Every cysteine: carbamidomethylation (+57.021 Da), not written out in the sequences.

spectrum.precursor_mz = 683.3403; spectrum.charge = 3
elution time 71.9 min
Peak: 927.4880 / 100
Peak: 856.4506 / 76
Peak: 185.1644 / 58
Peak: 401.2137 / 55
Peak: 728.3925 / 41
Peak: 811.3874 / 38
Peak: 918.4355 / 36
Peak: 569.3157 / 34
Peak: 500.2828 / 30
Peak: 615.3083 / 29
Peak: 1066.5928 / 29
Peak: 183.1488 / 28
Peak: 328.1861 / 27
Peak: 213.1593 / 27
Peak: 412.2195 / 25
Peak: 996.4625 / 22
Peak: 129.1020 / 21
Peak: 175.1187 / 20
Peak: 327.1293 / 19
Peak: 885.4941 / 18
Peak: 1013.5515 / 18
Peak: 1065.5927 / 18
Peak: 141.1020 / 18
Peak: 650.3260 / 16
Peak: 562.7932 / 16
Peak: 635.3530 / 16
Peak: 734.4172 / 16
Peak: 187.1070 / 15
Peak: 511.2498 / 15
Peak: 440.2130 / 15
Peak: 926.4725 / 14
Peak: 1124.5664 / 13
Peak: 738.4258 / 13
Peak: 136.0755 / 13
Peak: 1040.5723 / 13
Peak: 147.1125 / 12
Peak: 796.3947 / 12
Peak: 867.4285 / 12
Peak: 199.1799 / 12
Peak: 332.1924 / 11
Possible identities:
* AASSHTGAIASSDSAVEALFR: probable
Modified residues: none
Calculated monoisotopic mass: 2046.9970 Da
Precursor mass error: +1.0 ppm
Matched intensity: 7%
Cleavages seen: 5 of 20
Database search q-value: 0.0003
Neutral mass: 2046.999 Da
Residues whose order the peaks leave open: A1-I9, S11-A15, E17-F20
Identified fragments:
Peak: 927.4880 / 100 <unknown>
Peak: 856.4506 / 76 <unknown>
Peak: 185.1644 / 58 <unknown>
Peak: 401.2137 / 55 <unknown>
Peak: 728.3925 / 41 <unknown>
Peak: 811.3874 / 38 <unknown>
Peak: 918.4355 / 36 <unknown>
Peak: 569.3157 / 34 <unknown>
Peak: 500.2828 / 30 <unknown>
Peak: 615.3083 / 29 <unknown>
Peak: 1066.5928 / 29 <unknown>
Peak: 183.1488 / 28 <unknown>
Peak: 328.1861 / 27 <unknown>
Peak: 213.1593 / 27 <unknown>
Peak: 412.2195 / 25 <unknown>
Peak: 996.4625 / 22 <unknown>
Peak: 129.1020 / 21 <unknown>
Peak: 175.1187 / 20 <y1>
Peak: 327.1293 / 19 <unknown>
Peak: 885.4941 / 18 <unknown>
Peak: 1013.5515 / 18 <unknown>
Peak: 1065.5927 / 18 <unknown>
Peak: 141.1020 / 18 <unknown>
Peak: 650.3260 / 16 <unknown>
Peak: 562.7932 / 16 <unknown>
Peak: 635.3530 / 16 <y5>
Peak: 734.4172 / 16 <y6>
Peak: 187.1070 / 15 <unknown>
Peak: 511.2498 / 15 <unknown>
Peak: 440.2130 / 15 <unknown>
Peak: 926.4725 / 14 <unknown>
Peak: 1124.5664 / 13 <unknown>
Peak: 738.4258 / 13 <unknown>
Peak: 136.0755 / 13 <unknown>
Peak: 1040.5723 / 13 <unknown>
Peak: 147.1125 / 12 <unknown>
Peak: 796.3947 / 12 <b9>
Peak: 867.4285 / 12 <b10>
Peak: 199.1799 / 12 <unknown>
Peak: 332.1924 / 11 <unknown>
Probable co-eluting peptide: DGGPIAQLDVPER (2+, m/z 683.85): 327.1293 [b4]; 401.2137 [y3]; 440.2130 [b5]; 500.2828 [y4]; 511.2498 [b6]; 615.3083 [y5]; 728.3925 [y6]; 856.4506 [y7]; 927.4880 [y8]; 1040.5723 [y9]

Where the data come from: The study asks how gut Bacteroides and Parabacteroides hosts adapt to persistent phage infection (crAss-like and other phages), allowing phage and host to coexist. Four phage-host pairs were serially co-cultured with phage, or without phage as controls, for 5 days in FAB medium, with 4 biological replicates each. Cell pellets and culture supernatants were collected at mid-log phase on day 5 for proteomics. Enzymatic digestion was performed using trypsin. MS2 spectra: HCD, acquired on Orbitrap Exploris 480.